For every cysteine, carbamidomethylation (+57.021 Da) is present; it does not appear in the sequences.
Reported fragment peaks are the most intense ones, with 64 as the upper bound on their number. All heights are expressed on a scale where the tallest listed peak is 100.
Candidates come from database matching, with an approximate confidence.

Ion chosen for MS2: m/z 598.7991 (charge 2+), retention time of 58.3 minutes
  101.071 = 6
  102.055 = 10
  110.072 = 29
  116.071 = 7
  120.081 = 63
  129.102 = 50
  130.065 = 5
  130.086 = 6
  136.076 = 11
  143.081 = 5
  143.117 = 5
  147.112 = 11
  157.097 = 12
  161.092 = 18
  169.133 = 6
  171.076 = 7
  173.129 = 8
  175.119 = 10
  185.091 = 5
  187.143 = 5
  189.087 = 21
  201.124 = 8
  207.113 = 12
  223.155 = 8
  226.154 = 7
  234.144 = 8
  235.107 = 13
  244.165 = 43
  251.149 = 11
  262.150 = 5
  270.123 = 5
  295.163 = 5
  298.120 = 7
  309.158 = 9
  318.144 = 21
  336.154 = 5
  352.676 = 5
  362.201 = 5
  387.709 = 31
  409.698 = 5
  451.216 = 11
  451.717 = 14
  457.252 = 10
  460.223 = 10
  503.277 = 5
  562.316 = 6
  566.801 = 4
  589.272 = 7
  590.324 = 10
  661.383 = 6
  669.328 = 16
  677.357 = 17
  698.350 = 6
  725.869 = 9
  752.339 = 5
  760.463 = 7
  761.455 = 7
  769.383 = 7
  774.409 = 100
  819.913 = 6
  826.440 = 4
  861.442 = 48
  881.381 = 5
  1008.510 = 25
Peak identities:
101.07 → imm(Q)
120.08 → imm(F)
157.10 → int SP-CO
161.09 → a2
171.08 → b2-H2O
173.13 → int LS-CO
175.12 → y1
185.09 → int SP
189.09 → b2
201.12 → int LS
207.11 → int SF-CO
235.11 → int SF
262.15 → y2
318.14 → b3-H2O
336.15 → b3
387.71 → y7++
590.32 → y5
677.36 → y6
774.41 → y7
861.44 → y8
1008.51 → y9
Putative peptide: TSFSPSSQLSR
P(correct): 99%
PTMs: none
Calculated monoisotopic mass: 1195.5833 Da
Bonds covered: 7 of 10
From protein: RIKEN cDNA 2010106E10 gene (2010106E10Rik, A2ANY3)
Protein's organism: Mus musculus
Precursor neutral mass: 1195.584 Da
Order not fixed by the main ion series: T1-S2, S7-L9

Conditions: The sample analysed here came from Mus musculus. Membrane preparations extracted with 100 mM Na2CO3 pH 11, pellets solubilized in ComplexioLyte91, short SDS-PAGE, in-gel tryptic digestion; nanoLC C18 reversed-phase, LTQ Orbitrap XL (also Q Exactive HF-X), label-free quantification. The sample: genotype: wild type; material: intestine; extract: integral membrane fraction (carbonate-extracted); time: adult. Digestion was done with trypsin.